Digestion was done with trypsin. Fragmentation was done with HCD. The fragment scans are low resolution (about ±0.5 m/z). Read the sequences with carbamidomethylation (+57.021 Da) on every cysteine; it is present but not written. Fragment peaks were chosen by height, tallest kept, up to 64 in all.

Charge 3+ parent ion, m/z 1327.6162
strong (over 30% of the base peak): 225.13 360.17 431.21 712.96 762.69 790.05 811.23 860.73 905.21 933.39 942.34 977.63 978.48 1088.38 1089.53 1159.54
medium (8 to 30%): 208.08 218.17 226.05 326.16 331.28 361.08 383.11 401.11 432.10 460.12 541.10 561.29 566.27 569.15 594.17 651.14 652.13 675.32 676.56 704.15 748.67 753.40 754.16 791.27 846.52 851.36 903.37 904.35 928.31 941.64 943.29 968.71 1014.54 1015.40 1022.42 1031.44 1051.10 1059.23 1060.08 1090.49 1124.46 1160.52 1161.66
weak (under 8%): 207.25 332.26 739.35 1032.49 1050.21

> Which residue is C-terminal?
That is lysine (K).

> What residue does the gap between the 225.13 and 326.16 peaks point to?
The separation is 101.03, consistent with threonine (T) at residue mass 101.05.

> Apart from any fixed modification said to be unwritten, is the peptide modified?
No modifications to list.

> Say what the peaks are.
b15^2 at 762.69, b17^2 at 860.73, y10 at 1088.38, b2 at 225.13, b19^2 at 977.63, b14^2 at 712.96, y10 M+1 at 1089.53, y7 at 790.05, b18^2 at 942.34, y11 at 1159.54, y11 M+1 at 1160.52, y17^2 at 904.35, y2 at 218.17, y6 at 675.32, y8 at 903.37, b3 at 326.16, b20^2 at 1059.23, y3 at 331.28, y4 at 460.12, y5 at 561.29, y19^2 or y9-17 at 1014.54, y9 at 1031.44, b5 at 569.15, b10 at 1022.42, b4 at 383.11, b2-18 at 207.25, y9 M+1 at 1032.49

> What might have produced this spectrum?
1. SHTGWTTGGHTGEDVPVYAYGPSSETFAGQIDNTEIAK, near certain, 99%

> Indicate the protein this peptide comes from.
Alkaline phosphatase 3 (phoB, P19405), residues 410 to 447.

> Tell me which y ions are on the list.
y2, y3, y4, y5, y6, y7, y8, y9, y10, y11 and y17.